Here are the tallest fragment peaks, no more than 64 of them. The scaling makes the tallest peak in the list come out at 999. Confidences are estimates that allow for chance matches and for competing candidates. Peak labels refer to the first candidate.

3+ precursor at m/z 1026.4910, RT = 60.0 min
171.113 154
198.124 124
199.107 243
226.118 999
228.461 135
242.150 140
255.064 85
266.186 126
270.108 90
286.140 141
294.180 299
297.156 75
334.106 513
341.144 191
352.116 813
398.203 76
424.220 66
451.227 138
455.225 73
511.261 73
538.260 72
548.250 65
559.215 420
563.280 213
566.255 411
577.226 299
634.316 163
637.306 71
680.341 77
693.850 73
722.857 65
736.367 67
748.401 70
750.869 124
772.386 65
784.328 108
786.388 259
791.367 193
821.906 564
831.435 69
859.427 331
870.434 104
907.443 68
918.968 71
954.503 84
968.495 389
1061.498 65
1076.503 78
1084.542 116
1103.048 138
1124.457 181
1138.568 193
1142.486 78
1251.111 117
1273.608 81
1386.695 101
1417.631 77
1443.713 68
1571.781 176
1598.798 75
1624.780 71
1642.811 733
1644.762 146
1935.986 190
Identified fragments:
171.113	a2+
198.124	internal-PQ-CO
199.107	b2+
226.118	internal-PQ
242.150	a3+
255.064	y2+
270.108	internal-PGD
294.180	internal-PPV
297.156	internal-PAQ
334.106	y3-H2O+
341.144	internal-PGDA
352.116	y3+
398.203	b4+
424.220	internal-PQPT
451.227	internal-PQPQ
559.215	y5-H2O+
563.280	internal-PPVPGD
566.255	internal-PGDAPQ
577.226	y5+
637.306	b12++
693.850	b13++
750.869	b15++
784.328	y7-H2O+
786.388	b16++
821.906	b17++
870.434	b18++
907.443	b9+
918.968	b19++
968.495	b20++
1103.048	b23++
1124.457	y11-H2O+
1138.568	b24++
1142.486	y11+
1251.111	b26++
1273.608	b12+
1386.695	b13+
1417.631	y14-H2O+
1443.713	b14+
1571.781	b16+
1624.780	b17-H2O+
1642.811	b17+
1935.986	b20+
Call: TPAQLAGHMQTHLGGAAPPVPGDAPQPQPTC(diox)
Estimated confidence: high
Molecular formula: C131H205N39O43S2
Calculated mass: 3076.4495 Da
Explained intensity: 80%
Backbone bonds with an ion: 17 of 30

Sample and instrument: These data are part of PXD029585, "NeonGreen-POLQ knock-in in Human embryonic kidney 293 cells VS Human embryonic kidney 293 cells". Sampled organism(s): Homo sapiens. Sample details: strain: HEK-293T; material: nuclear extract; extract: mNeonGreen-Trap immunoprecipitation. Proteins were cut into peptides with trypsin. Instrument = Orbitrap Exploris 480; fragmentation = HCD.